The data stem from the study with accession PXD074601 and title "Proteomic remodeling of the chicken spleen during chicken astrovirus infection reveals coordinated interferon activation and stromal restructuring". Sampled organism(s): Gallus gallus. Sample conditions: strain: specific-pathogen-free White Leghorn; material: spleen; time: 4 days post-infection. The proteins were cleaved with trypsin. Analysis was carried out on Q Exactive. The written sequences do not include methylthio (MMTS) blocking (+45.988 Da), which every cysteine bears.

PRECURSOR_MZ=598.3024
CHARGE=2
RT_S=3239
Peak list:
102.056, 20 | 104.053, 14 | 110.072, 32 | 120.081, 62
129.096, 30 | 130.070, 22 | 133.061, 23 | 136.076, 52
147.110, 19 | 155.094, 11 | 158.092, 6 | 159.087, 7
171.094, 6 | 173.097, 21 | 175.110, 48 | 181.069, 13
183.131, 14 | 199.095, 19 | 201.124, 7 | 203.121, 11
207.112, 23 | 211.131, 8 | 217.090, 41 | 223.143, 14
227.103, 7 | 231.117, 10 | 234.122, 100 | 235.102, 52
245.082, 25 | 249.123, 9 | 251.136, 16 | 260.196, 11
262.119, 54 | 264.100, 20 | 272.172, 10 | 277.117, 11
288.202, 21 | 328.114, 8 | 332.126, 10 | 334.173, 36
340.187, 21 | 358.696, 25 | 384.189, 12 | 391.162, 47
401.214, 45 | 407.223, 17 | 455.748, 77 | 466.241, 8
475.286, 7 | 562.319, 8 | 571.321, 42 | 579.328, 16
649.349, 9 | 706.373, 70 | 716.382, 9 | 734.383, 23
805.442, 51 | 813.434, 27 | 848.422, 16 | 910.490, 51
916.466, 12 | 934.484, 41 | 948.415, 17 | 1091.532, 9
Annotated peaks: 260.196 [y2], 475.286 [y4], 562.319 [y5], 649.349 [y6], 706.373 [y7], 805.442 [y8], 934.484 [y9], 262.119 [b2], 391.162 [b3], 916.466 [y9-H2O], 234.122 [a2], 102.056 [immonium E], 120.081 [immonium F]
Ranked matches:
* NFEVGSSSQLK (99%)
PTMs: none
Monoisotopic mass: 1194.5881 Da
Error: +1.8 ppm
Explained intensity: 31%
Backbone bonds with an ion: 7 of 10
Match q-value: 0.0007
From protein: Anamorsin (CIAPIN1, Q5ZJA2)
Position in protein: 165-175
Species: Gallus gallus
Precursor neutral mass: 1194.590 Da
Termini: one end was not made by the enzyme